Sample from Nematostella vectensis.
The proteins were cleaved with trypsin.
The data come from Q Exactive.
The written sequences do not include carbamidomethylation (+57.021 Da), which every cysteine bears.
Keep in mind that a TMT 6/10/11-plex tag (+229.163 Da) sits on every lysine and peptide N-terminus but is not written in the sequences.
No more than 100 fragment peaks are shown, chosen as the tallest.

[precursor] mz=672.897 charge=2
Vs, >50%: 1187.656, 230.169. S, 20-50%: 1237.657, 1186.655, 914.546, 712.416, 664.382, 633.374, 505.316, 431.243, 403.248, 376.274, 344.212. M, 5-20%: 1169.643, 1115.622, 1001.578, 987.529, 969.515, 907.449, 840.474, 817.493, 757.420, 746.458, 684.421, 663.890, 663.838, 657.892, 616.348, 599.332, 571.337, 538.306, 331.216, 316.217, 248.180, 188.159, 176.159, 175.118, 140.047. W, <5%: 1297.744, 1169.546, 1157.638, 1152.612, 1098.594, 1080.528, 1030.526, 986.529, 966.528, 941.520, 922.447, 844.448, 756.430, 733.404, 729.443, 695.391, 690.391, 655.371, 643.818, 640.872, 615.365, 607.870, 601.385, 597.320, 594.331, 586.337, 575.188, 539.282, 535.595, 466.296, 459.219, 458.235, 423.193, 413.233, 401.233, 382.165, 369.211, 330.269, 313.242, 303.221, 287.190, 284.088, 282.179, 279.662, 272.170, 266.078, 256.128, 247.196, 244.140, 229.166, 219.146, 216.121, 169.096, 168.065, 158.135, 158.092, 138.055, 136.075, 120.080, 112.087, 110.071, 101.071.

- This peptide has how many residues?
  Number of residues: 8.

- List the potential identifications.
  NSPAIQEK
ID confidence: very high

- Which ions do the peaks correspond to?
  y1 376.274
y2 505.316
y3 633.374
y4 746.458
y5 817.493
y6 914.546
y7 1001.578
b1 344.212
b2 431.243
b4 599.332
b5 712.416
b6 840.474
b7 969.515
y3-H2O 615.365
y3-NH3 616.348
b2-H2O 413.233
b5-NH3 695.391
a1 316.217
a2 403.248
a4 571.337
a5 684.421
a7 941.520
precursor-H2O++ 663.890
precursor-NH3++ 664.382
PA internal 169.096
SPA internal 256.128
PAI internal 282.179
SPAI internal 369.211
PAIQE internal 539.282
immonium Q 101.071
intact tag 230.169

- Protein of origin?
  Tetratricopeptide repeat protein 38 (NEMVEDRAFT_v1g157950, A7RFK6), residues 81 to 88.